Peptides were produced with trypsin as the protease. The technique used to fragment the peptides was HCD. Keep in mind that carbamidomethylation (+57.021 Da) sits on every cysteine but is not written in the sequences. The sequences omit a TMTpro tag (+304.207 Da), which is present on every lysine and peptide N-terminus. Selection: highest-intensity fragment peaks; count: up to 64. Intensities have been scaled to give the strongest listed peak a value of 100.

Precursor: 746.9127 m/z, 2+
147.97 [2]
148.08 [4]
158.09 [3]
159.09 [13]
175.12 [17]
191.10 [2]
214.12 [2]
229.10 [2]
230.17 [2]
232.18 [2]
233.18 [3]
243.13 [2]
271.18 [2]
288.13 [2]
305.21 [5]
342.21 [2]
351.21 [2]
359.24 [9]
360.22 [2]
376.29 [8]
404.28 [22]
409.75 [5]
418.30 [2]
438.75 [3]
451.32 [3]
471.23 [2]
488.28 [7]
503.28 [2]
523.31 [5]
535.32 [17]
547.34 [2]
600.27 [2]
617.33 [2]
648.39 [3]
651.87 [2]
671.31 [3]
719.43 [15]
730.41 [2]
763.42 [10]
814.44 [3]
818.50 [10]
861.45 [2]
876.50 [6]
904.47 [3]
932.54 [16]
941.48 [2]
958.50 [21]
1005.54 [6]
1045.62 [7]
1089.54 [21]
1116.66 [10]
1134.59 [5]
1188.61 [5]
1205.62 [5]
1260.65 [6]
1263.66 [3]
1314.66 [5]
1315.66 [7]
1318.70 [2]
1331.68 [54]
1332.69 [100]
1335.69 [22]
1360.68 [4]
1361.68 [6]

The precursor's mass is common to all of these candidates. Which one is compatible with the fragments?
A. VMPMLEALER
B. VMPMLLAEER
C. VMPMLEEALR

Pick C, VMPMLEEALR.

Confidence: 0.99
Fragment annotation: 158.09 [y1-NH3], 175.12 [y1], 271.18 [y2-NH3], 305.21 [whole tag], 342.21 [y3-NH3], 359.24 [y3], 376.29 [a1], 404.28 [b1], 471.23 [internal PMLE], 488.28 [y4], 535.32 [b2], 600.27 [internal PMLEE], 617.33 [y5], 671.31 [internal PMLEEA], 730.41 [y6], 763.42 [b4], 861.45 [y7], 876.50 [b5], 941.48 [y8-NH3], 958.50 [y8], 1005.54 [b6], 1089.54 [y9], 1134.59 [b7], 1205.62 [b8], 1318.70 [b9]